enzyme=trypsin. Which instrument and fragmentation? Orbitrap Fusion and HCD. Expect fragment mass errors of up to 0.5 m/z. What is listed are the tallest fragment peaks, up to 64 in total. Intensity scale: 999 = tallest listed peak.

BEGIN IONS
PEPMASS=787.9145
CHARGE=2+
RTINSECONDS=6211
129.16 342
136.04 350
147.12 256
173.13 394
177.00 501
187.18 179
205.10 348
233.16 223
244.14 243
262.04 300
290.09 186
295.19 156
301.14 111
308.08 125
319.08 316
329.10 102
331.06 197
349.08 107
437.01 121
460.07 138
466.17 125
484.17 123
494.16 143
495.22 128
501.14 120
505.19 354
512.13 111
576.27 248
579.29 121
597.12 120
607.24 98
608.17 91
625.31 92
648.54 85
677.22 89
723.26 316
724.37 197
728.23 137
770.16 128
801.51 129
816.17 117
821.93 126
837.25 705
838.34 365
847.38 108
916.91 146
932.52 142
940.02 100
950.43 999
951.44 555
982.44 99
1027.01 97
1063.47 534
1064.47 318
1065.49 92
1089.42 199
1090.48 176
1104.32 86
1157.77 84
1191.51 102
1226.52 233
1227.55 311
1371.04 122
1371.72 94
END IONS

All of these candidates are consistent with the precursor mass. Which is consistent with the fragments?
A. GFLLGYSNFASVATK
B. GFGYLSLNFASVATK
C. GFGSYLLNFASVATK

C; GFGSYLLNFASVATK.

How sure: very high
Assigned peaks: [(136.04, "immonium Y"), (147.12, "y1"), (177.00, "a2"), (205.10, "b2"), (262.04, "b3"), (301.14, "y3-H2O"), (319.08, "y3"), (331.06, "b4-H2O"), (349.08, "b4"), (484.17, "a5"), (494.16, "b5-H2O"), (505.19, "y5"), (512.13, "b5"), (576.27, "y6"), (597.12, "a6"), (607.24, "b6-H2O"), (625.31, "b6"), (723.26, "y7"), (837.25, "y8"), (838.34, "y8 isotope"), (950.43, "y9"), (951.44, "y9 isotope"), (982.44, "b9-NH3"), (1063.47, "y10"), (1064.47, "y10 isotope"), (1226.52, "y11")]